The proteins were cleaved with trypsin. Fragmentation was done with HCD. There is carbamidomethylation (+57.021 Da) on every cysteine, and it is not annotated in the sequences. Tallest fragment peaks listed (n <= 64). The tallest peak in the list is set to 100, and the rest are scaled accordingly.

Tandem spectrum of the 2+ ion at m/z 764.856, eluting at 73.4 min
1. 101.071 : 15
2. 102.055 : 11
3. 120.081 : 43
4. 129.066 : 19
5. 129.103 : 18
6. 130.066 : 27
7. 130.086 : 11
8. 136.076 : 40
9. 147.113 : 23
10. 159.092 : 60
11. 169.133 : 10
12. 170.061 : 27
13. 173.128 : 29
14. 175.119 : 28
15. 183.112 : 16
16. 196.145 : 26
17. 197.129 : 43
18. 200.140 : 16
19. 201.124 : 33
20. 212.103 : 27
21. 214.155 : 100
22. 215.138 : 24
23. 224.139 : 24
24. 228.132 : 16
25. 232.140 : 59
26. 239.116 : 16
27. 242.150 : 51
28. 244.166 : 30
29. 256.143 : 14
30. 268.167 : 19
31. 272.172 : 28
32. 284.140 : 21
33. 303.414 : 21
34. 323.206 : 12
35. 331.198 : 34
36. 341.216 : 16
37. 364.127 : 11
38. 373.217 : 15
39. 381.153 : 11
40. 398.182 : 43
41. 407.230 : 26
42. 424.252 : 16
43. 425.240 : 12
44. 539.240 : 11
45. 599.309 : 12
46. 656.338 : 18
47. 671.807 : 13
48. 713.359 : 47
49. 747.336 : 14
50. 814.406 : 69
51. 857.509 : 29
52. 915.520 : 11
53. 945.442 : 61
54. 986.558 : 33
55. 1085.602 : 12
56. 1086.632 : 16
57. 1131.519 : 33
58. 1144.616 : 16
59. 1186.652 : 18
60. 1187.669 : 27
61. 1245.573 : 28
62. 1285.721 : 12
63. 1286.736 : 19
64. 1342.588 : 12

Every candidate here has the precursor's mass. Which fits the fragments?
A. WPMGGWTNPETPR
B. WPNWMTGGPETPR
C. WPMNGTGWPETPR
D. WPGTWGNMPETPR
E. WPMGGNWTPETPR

(B)

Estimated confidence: 0.99
What each peak is: y1 = 175.119 | y2 = 272.172 | y3 = 373.217 | y5 = 599.309 | y6 = 656.338 | y7 = 713.359 | y8 = 814.406 | y9 = 945.442 | y10 = 1131.519 | y11 = 1245.573 | y12²⁺ = 671.807 | b2 = 284.140 | b3 = 398.182 | b3-NH3 = 381.153 | a2 = 256.143 | int(GGP) = 212.103 | imm(E) = 102.055 | imm(W) = 159.092
Looks chimeric with: QIVTVEGGLSVISPK, 2+, precursor 763.95. Ions: y1 = 147.113 | b2 = 242.150 | y2 = 244.166 | y3 = 331.198 | b3 = 341.216 | y9 = 857.509 | y10 = 986.558